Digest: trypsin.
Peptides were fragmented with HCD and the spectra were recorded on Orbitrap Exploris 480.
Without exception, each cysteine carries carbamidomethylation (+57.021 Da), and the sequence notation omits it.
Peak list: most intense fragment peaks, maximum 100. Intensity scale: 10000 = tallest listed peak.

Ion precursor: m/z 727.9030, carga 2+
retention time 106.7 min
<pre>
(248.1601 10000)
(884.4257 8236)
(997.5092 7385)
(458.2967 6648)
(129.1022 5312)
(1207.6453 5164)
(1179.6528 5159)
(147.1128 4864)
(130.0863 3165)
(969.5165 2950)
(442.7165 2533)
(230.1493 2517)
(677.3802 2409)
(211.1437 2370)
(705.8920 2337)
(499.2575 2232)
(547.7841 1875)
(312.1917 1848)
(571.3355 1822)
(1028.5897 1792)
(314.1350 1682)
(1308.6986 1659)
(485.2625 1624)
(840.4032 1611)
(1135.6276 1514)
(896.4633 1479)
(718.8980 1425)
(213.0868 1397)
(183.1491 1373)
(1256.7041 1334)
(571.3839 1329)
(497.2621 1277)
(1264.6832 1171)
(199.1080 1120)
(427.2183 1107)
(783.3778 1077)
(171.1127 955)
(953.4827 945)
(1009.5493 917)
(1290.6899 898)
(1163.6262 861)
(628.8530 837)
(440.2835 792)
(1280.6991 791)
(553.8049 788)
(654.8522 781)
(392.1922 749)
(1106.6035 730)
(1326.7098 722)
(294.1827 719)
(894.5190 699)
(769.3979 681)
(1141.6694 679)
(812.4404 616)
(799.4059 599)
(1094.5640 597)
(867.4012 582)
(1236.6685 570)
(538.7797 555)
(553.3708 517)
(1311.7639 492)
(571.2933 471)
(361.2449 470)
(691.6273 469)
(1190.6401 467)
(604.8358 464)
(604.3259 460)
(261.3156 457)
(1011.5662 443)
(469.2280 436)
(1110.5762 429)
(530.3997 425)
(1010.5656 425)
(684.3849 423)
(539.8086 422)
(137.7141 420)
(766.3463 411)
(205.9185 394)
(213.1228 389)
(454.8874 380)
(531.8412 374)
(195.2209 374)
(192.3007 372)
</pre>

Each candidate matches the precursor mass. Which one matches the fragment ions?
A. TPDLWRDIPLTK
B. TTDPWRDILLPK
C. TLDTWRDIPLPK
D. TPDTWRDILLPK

Final answer: A, TPDLWRDIPLTK. The matched b and y ions number 25 for A, 4 for B, 4 for C and 10 for D.

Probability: 99%
Peak annotations: 147.1128 is y1 | 248.1601 is y2 | 361.2449 is y3 | 458.2967 is y4 | 571.3839 is y5 | 1028.5897 is y8 | 1141.6694 is y9 | 571.3355 is y9++ | 1256.7041 is y10 | 628.8530 is y10++ | 677.3802 is y11++ | 199.1080 is b2 | 314.1350 is b3 | 427.2183 is b4 | 769.3979 is b6 | 884.4257 is b7 | 442.7165 is b7++ | 997.5092 is b8 | 499.2575 is b8++ | 1094.5640 is b9 | 547.7841 is b9++ | 1207.6453 is b10 | 604.3259 is b10++ | 1308.6986 is b11 | 654.8522 is b11++ | 129.1022 is y1-H2O | 130.0863 is y1-NH3 | 230.1493 is y2-H2O | 440.2835 is y4-H2O | 553.3708 is y5-H2O | 1011.5662 is y8-NH3 | 867.4012 is b7-NH3 | 538.7797 is b9-H2O++ | 1290.6899 is b11-H2O | 171.1127 is a2 | 969.5165 is a8 | 1179.6528 is a10 | 1280.6991 is a11 | 718.8980 is prec-H2O++ | 183.1491 is int(IP-CO) | 211.1437 is int(IP) | 213.0868 is int(PD) | 294.1827 is int(PLT-H2O) | 312.1917 is int(PLT) | 783.3778 is int(PDLWRD)